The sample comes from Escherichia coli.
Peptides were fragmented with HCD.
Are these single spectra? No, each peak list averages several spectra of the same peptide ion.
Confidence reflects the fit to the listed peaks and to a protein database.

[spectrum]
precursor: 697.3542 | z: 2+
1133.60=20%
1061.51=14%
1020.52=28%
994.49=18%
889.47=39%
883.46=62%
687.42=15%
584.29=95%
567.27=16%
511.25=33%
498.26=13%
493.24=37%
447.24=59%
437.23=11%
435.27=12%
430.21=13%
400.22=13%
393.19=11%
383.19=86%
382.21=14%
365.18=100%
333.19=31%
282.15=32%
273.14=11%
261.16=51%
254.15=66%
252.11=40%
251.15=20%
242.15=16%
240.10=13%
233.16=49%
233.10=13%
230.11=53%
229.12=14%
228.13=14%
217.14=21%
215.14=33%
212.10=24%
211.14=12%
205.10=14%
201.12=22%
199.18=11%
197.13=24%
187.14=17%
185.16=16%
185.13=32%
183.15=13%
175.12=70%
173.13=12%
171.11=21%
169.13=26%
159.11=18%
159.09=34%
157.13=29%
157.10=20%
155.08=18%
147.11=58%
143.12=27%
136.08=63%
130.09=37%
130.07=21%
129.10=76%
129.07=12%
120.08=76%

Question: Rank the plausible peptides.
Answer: Q(pyro)GITQWIHNWK
Confidence: high
Other contenders: none in contention

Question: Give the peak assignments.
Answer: 365.18 -> b4-18 | 584.29 -> y4 | 383.19 -> b4 | 129.10 -> y1-18 | 254.15 -> a3 | 883.46 -> y6 | 447.24 -> y3 | 147.11 -> y1 | 493.24 -> b5-18 | 130.09 -> y1-17 | 159.09 -> Imm-W | 511.25 -> b5 | 282.15 -> b3 | 333.19 -> y2 | 994.49 -> y7-17 | 567.27 -> y4-17 | 1061.51 -> b9 | 430.21 -> y3-17 | 400.22 -> int(GITQ) | 437.23 -> int(WIH)

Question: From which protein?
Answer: Ribonuclease HI (rnhA, P0A7Y4), residues 76 to 86.

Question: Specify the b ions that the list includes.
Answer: b3, b4, b5 and b9.